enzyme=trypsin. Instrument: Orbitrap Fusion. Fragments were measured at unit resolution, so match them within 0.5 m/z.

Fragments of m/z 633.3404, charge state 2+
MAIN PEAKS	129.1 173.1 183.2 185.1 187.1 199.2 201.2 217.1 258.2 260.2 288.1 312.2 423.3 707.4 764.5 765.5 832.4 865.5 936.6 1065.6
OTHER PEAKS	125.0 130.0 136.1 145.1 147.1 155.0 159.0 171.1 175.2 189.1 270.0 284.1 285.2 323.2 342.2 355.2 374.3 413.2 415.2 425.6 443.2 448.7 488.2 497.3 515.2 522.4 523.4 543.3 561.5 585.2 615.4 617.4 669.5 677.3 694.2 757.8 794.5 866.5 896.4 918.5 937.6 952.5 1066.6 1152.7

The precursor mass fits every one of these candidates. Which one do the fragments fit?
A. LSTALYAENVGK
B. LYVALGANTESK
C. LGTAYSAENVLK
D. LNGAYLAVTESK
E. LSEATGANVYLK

Best fit: E
Counting the matched b and y ions gives 5 for A, 3 for B, 4 for C, 4 for D and 11 for E.

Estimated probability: 99%
Fragment matches: 129.1: y1-H2O, 136.1: Imm-Y, 147.1: y1, 173.1: a2, 183.2: b2-H2O, 201.2: b2, 260.2: y2, 312.2: b3-H2O, 423.3: y3, 522.4: y4, 707.4: y6, 764.5: y7, 765.5: y7 13C, 865.5: y8, 866.5: y8 13C, 918.5: y9-H2O, 936.6: y9, 937.6: y9 13C, 1065.6: y10, 1066.6: y10 13C, 1152.7: y11